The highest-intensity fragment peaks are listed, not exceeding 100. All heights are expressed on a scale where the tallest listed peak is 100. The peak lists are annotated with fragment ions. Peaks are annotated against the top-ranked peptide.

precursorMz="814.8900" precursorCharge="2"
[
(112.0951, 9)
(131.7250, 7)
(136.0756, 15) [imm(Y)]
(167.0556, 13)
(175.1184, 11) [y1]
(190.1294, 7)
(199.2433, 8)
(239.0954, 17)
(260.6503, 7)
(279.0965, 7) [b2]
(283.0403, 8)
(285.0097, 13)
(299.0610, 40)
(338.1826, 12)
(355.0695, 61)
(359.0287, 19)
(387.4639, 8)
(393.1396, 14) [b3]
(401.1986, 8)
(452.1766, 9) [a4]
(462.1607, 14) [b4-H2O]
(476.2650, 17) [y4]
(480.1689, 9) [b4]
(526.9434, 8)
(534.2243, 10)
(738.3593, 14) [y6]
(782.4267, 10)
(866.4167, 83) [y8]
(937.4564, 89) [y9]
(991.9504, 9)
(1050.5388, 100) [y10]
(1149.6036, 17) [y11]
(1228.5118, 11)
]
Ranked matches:
  YDNSVIAGAFDMLGR - high
Chemical formula: C71H109N19O23S
Mass error: -0.6 ppm
Explained intensity: 58%
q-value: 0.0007
Protein's organism: Candidatus Nitrosocaldus
Observed mass: 1627.765 Da

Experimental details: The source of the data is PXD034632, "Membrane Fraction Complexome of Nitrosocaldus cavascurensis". The sample was taken from Candidatus Nitrosocaldus cavascurensis. Experimental condition: material: cell membrane fraction; medium: freshwater medium with 1 mM ammonium chloride and 1 mM pyruvate; setting: bioreactor batch culture at 68 °C, pH 7.0; extract: n-dodecyl-beta-D-maltoside solubilized membrane proteins, blue-native PAGE gel bands. Proteins were subjected to digestion with trypsin. What were the spectra measured on? Q Exactive HF. Note that fragments of known charge are reported as if singly charged.